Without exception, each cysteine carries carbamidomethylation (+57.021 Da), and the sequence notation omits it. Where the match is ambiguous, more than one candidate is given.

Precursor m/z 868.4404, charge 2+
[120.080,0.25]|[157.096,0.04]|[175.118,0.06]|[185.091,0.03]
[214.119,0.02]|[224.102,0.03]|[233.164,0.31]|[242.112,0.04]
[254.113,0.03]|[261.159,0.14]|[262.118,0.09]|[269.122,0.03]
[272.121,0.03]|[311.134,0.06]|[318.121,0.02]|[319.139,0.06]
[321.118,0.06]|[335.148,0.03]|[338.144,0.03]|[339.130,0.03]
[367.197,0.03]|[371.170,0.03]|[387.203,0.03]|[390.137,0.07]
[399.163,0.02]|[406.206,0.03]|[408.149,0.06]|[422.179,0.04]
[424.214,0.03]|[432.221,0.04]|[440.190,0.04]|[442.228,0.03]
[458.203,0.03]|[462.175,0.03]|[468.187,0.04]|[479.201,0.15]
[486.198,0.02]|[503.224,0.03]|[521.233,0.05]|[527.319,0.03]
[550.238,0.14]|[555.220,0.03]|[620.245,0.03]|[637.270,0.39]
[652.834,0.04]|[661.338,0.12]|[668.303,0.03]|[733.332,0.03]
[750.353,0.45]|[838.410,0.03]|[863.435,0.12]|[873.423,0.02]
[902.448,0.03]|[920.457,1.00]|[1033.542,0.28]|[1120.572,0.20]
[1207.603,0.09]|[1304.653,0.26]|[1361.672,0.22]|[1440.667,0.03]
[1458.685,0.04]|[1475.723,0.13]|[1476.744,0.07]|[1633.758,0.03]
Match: IFNGPSSIGIISAGSCR
Confidence in the match: 0.99
Lower-ranked matches: nothing close
PTMs: only the fixed ones | Bond coverage: 15 of 16 | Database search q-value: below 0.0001 | Species: Nitrospira moscoviensis
Peak annotations: 120.080 = imm. F; 157.096 = internal-PS-CO; 175.118 = y1; 185.091 = internal-PS; 224.102 = internal-GPS-H2O; 233.164 = a2; 242.112 = internal-GPS; 254.113 = internal-PSS-H2O; 261.159 = b2; 262.118 = internal-FN; 269.122 = internal-NGP; 272.121 = internal-PSS; 318.121 = y2-NH3; 319.139 = internal-FNG; 335.148 = y2; 422.179 = y3; 432.221 = b4; 442.228 = internal-PSSIG; 462.175 = y4-NH3; 479.201 = y4; 550.238 = y5; 620.245 = y6-NH3; 637.270 = y6; 652.834 = y13^2; 733.332 = y7-NH3; 750.353 = y7; 863.435 = y8; 902.448 = y9-H2O; 920.457 = y9; 1033.542 = y10; 1120.572 = y11; 1207.603 = y12; 1304.653 = y13; 1361.672 = y14; 1458.685 = y15-NH3; 1475.723 = y15

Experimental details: The biological material was derived from Nitrospira moscoviensis. The sample: run type: fraction series; strain: M-1; genome: NZ_CP011801.1; material: cells; medium: NOB mineral salts medium with nitrite; setting: membrane bioreactor, steady state; extract: soluble protein fraction, high pH reversed-phase fractionated; fraction: high pH fraction 8. Proteins were cut into peptides with trypsin. Instrument of acquisition: Q Exactive.